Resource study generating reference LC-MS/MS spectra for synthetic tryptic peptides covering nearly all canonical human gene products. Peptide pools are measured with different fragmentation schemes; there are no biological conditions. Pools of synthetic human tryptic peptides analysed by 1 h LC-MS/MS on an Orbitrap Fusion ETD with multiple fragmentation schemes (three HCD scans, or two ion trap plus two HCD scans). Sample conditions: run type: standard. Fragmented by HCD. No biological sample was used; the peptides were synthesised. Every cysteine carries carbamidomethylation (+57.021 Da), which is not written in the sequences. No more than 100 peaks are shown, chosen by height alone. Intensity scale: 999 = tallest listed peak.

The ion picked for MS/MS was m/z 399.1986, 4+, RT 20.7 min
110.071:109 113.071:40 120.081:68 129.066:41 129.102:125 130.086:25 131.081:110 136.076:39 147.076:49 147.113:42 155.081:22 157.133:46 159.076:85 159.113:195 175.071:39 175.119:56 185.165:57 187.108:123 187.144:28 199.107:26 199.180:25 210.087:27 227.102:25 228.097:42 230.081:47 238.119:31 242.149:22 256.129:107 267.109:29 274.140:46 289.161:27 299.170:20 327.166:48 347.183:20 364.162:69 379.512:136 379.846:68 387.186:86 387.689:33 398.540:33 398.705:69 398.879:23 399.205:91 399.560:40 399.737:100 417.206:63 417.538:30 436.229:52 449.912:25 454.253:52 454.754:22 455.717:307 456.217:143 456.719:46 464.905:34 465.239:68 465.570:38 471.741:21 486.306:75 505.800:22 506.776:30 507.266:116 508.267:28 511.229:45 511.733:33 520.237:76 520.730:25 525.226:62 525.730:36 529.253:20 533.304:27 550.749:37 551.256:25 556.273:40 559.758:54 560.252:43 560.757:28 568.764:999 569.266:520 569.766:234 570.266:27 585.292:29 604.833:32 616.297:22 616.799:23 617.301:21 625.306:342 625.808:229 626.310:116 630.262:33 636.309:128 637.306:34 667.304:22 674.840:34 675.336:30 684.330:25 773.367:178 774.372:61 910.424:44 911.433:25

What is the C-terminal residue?
R (arginine).

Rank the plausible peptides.
ASSVLPEHHEAFNR
Conf.: high, 99%
Could also be: -

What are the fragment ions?
110.071  immonium H
120.081  immonium F
131.081  a2+
147.076  int. SS-CO
159.076  b2+
159.113  int. SV-CO
175.071  int. SS
175.119  y1+
187.108  int. SV
199.107  int. PE-CO
227.102  int. PE
228.097  b3-H2O+
256.129  int. SSV-H2O
267.109  int. EH
274.140  int. SSV
289.161  y2+
327.166  b4-H2O+
364.162  int. PEH
379.512  y9+++
379.846  y9+++ isotope
387.186  y6++
387.689  y6++ isotope
417.206  y10+++
417.538  y10+++ isotope
436.229  y3+
455.717  y7++
456.217  y7++ isotope
456.719  y7++ 2nd isotope
507.266  y4+
508.267  y4+ isotope
511.229  y8-H2O++
511.733  y8-H2O++ isotope
520.237  y8++
559.758  y9-H2O++
560.252  y9-NH3++
560.757  y9-NH3++ isotope
568.764  y9++
569.266  y9++ isotope
569.766  y9++ 2nd isotope
570.266  y9++ 3rd isotope
616.297  y10-H2O++
616.799  y10-H2O++ isotope
617.301  y10-H2O++ 2nd isotope
625.306  y10++
625.808  y10++ isotope
626.310  y10++ 2nd isotope
630.262  int. PEHHE
636.309  y5+
674.840  y11++
675.336  y11++ isotope
773.367  y6+
774.372  y6+ isotope
910.424  y7+
911.433  y7+ isotope